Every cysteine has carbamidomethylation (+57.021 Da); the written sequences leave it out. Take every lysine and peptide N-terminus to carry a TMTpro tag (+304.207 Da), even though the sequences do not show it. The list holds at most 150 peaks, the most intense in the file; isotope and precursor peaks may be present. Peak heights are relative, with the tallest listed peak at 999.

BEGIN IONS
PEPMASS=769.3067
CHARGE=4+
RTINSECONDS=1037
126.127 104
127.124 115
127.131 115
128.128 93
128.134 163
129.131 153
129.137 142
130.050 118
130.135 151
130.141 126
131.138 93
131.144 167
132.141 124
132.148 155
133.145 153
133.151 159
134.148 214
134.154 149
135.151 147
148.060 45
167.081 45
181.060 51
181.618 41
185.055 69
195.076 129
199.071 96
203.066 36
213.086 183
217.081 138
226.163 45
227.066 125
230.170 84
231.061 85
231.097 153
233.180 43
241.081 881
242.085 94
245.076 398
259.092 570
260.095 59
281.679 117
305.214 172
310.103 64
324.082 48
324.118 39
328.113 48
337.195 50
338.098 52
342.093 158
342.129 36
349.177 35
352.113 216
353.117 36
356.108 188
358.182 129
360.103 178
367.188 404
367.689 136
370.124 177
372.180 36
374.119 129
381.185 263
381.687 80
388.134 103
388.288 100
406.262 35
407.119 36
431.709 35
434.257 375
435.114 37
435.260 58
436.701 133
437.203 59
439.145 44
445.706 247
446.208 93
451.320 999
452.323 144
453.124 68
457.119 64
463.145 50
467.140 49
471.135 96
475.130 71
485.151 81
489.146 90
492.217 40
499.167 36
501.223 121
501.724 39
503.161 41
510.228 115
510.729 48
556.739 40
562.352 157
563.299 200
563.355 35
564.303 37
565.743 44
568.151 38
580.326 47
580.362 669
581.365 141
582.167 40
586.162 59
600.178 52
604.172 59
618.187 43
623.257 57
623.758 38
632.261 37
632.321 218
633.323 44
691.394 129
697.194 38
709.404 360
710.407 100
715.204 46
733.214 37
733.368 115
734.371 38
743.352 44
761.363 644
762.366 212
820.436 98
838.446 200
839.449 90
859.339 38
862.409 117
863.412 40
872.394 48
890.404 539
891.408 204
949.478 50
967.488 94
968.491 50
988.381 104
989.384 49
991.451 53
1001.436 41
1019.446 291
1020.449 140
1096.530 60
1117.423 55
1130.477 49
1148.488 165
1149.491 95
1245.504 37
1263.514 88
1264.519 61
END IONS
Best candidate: EES(+79.97)EEEEDEDDEEEEEEEK - 99%
Formula: C107[13C]14H183N22[15N]4O64P
Mass error: +0.8 ppm
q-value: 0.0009
Protein match: Protein DEK (DEK, P35659)
Protein positions: 30-48
Neutral mass: 3073.198 Da
Interpreted peaks: y1 at 451.32, internal-EE-18 at 241.08, y2 at 580.36, b4-98 at 761.36, internal-EE at 259.09, b5-98 at 890.40, internal-ED at 245.08, b1 at 434.26, y3 at 709.40, b6-98 at 1019.45, b3-98 at 632.32, tag reporter at 134.15, b4-98 M+1 at 762.37, b5-98 M+1 at 891.41, y4 at 838.45, b2 at 563.30, internal-EED-18 at 356.11, internal-DED at 360.10, internal-EEE-18 at 370.12, whole tag at 305.21, tag reporter at 131.14, b7-98 at 1148.49, tag reporter at 128.13, tag reporter at 133.15, internal-DED-18 at 342.09, y2-18 at 562.35, tag reporter at 132.15, tag reporter at 129.13, tag reporter at 133.15, internal-EE-28 at 231.10, tag reporter at 130.14, tag reporter at 134.15, tag reporter at 135.15, y1 M+1 at 452.32, tag reporter at 129.14, y2 M+1 at 581.37, b6-98 M+1 at 1020.45, internal-ED-28 at 217.08, internal-EED at 374.12, y3-18 at 691.39, tag reporter at 130.14, internal-ED-18 at 227.07, tag reporter at 132.14, y2-18^2 at 281.68, tag reporter at 127.12, tag reporter at 127.13, b5 at 988.38, tag reporter at 126.13, internal-EEE at 388.13, y3 M+1 at 710.41, y4-18 at 820.44, b7-98 M+1 at 1149.49, internal-EE-18 M+1 at 242.09, y5 at 967.49, tag reporter at 128.13, tag reporter at 131.14, y4 M+1 at 839.45, internal-EDED at 489.15, b8-98 at 1263.51, internal-DD at 231.06, internal-DEDD at 475.13, b8-98 M+1 at 1264.52, y6 at 1096.53, internal-EE M+1 at 260.10, b1 M+1 at 435.26, b6 at 1117.42, y5-18 at 949.48, y5 M+1 at 968.49, b5 M+1 at 989.38, y1^2 at 226.16, b3-98 M+1 at 633.32, internal-EEED at 503.16, b4 at 859.34, b2 M+1 at 564.30, internal-DD-28 at 203.07, a1 at 406.26, y2-18 M+1 at 563.36

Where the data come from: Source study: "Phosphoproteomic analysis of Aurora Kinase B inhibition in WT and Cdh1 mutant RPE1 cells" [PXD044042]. Species: Homo sapiens. Peptides were produced with trypsin as the protease. Acquired on Orbitrap Eclipse with HCD.